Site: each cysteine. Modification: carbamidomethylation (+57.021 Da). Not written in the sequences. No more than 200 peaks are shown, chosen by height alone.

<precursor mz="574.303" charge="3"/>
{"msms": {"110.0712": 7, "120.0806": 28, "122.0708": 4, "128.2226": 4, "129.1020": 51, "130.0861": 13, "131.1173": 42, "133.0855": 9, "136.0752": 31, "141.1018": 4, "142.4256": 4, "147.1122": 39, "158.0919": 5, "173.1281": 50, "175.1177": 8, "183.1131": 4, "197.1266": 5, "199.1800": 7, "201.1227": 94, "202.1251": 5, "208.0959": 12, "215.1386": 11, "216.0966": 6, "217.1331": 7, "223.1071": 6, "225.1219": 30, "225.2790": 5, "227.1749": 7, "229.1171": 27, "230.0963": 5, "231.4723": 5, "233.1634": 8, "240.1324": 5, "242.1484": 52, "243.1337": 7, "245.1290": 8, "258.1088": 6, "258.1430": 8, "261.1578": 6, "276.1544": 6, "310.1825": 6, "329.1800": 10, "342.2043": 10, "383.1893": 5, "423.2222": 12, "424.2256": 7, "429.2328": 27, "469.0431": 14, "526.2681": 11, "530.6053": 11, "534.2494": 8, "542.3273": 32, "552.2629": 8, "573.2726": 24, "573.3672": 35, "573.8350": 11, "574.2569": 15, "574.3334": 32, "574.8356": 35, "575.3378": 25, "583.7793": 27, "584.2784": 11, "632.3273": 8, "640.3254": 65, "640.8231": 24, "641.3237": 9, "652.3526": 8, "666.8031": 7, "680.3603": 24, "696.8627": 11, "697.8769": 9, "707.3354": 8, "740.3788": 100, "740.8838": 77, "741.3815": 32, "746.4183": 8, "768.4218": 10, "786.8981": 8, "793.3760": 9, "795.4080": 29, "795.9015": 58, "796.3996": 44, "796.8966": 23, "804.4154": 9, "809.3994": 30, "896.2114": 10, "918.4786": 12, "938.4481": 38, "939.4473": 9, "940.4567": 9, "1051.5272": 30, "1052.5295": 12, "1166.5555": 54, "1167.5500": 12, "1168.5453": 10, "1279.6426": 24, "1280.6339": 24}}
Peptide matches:
  IQSLLDIQ(+0.98)EKEFEK (very high, 99%)
Modifications: deamidation on Q8 | Molecular formula: C77H125N17O27 | Theoretical neutral mass: 1719.8931 Da | Explained intensity: 69% | Protein's organism: Homo sapiens | Observed mass: 1719.887 Da | Residues whose order the peaks leave open: none
Identified fragments: 147.1122: y1, 276.1544: y2, 423.2222: y3, 552.2629: y4, 680.3603: y5, 809.3994: y6, 938.4481: y7, 1051.5272: y8, 526.2681: y8++, 1166.5555: y9, 583.7793: y9++, 1279.6426: y10, 640.3254: y10++, 696.8627: y11++, 740.3788: y12++, 804.4154: y13++, 242.1484: b2, 329.1800: b3, 129.1020: y1-H2O, 130.0861: y1-NH3, 258.1430: y2-H2O, 534.2494: y4-H2O, 795.4080: y13-H2O++, 795.9015: y13-NH3++, 225.1219: b2-NH3, 173.1281: internal SL-CO, 183.1131: internal SL-H2O, 199.1800: internal LL-CO, 201.1227: internal SL, 215.1386: internal IQ(+0.98)-CO, 216.0966: internal QS, 227.1749: internal LL, 229.1171: internal LD, 243.1337: internal IQ(+0.98), 429.2328: internal SLLD, 120.0806: immonium F, 202.1251: internal SL iso1, 424.2256: y3 iso1, 584.2784: y9++ iso1, 640.8231: y10++ iso1, 641.3237: y10++ iso2, 740.8838: y12++ iso1, 741.3815: y12++ iso2, 796.3996: y13-NH3++ iso1, 796.8966: y13-NH3++ iso2, 939.4473: y7 iso1, 940.4567: y7 iso2, 1052.5295: y8 iso1, 1167.5500: y9 iso1, 1168.5453: y9 iso2

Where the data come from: The sample was prepared from Homo sapiens. Digest: trypsin. Fragmented using HCD.